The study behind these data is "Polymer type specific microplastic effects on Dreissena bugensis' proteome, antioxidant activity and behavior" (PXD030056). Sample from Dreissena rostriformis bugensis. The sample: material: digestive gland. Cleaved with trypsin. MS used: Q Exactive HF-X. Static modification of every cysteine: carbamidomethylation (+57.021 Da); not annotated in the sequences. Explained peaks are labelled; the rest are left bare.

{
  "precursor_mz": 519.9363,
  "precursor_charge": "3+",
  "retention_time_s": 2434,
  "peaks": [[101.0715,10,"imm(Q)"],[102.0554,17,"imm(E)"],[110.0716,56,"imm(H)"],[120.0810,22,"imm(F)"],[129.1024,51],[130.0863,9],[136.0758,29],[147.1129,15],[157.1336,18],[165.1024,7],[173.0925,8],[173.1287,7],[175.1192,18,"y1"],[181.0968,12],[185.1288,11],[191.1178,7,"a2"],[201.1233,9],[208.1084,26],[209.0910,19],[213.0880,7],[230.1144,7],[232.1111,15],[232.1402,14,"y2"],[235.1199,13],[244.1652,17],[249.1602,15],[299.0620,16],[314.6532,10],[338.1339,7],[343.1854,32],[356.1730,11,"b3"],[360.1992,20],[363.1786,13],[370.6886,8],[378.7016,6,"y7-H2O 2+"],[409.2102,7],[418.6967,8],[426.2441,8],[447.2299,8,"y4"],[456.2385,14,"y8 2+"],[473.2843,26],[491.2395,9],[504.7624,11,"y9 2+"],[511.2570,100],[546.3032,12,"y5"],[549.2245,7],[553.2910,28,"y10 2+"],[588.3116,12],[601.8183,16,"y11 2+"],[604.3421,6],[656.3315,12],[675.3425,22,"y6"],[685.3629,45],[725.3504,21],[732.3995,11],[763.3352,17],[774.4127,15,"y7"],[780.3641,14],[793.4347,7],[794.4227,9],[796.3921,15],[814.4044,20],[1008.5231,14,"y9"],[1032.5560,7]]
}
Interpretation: FAHPPPHVEVQSGR
Confidence in the match: 99%
Formula: C70H104N22O19
Theoretical neutral mass: 1556.7848 Da
Mass error: +1.4 ppm
Explained intensity: 28%
Cleavages seen: 10 of 13
From protein: C3H1-type domain-containing protein (DPMN_133747, A0A9D4JD66)
Order taken from the database: F1-H3, Q11-S12
Probable second peptide in the scan: QPEPDIQGR (2+), giving 360.1992 [y3]; 473.2843 [y4]; 588.3116 [y5]; 685.3629 [y6]; 814.4044 [y7]